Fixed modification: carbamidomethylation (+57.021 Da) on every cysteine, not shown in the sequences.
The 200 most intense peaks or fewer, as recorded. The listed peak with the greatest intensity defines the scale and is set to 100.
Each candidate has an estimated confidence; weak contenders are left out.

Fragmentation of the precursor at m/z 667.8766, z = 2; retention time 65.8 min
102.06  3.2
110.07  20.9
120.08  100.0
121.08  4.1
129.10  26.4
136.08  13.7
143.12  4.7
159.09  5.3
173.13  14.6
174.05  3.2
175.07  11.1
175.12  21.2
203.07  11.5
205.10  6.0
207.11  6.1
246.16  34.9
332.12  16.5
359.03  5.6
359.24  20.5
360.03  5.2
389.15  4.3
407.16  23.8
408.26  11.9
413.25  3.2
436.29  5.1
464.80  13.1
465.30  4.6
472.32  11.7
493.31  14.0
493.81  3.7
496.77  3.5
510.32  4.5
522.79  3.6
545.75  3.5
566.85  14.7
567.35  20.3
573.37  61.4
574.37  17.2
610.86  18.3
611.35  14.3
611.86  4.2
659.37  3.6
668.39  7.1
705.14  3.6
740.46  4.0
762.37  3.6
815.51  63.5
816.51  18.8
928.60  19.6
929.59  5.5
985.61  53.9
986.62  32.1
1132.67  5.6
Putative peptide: DSFGLK(gg)TLLAR [99%]
Chemical formula: C59H99N17O18 | Precursor mass error: +2.4 ppm | Explained intensity: 78% | Bond coverage: 9 of 10 | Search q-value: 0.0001 | Protein match: Lysosomal thioesterase PPT2 (Ppt2, O35448) | Position in protein: 260-270 | Taxon: Mus musculus | Observed mass: 1333.739 Da | Order taken from the database: D1-S2
Peak labels: 175.12 -> y(1)+ | 246.16 -> y(2)+ | 359.24 -> y(3)+ | 472.32 -> y(4)+ | 573.37 -> y(5)+ | 815.51 -> y(6)+ | 408.26 -> y(6)++ | 928.60 -> y(7)+ | 464.80 -> y(7)++ | 985.61 -> y(8)+ | 493.31 -> y(8)++ | 1132.67 -> y(9)+ | 566.85 -> y(9)++ | 203.07 -> b(2)+ | 407.16 -> b(4)+ | 762.37 -> b(6)+ | 332.12 -> b(3)-H2O+ | 389.15 -> b(4)-H2O+ | 175.07 -> a(2)+ | 659.37 -> precursor-NH3++ | 205.10 -> internal-FG | 413.25 -> internal-GLK(gg) | 120.08 -> immonium F | 121.08 -> immonium F isotope | 465.30 -> y(7)++ isotope | 493.81 -> y(8)++ isotope | 567.35 -> y(9)++ isotope | 574.37 -> y(5)+ isotope | 816.51 -> y(6)+ isotope | 929.59 -> y(7)+ isotope | 986.62 -> y(8)+ isotope

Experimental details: The sample was obtained from Mus musculus. Experimental condition: material: macrophages; treatment: vehicle (PBS); extract: K-ε-GG ubiquitin remnant peptide enrichment. Digest: trypsin. MS instrument: Q Exactive | fragmentation: HCD.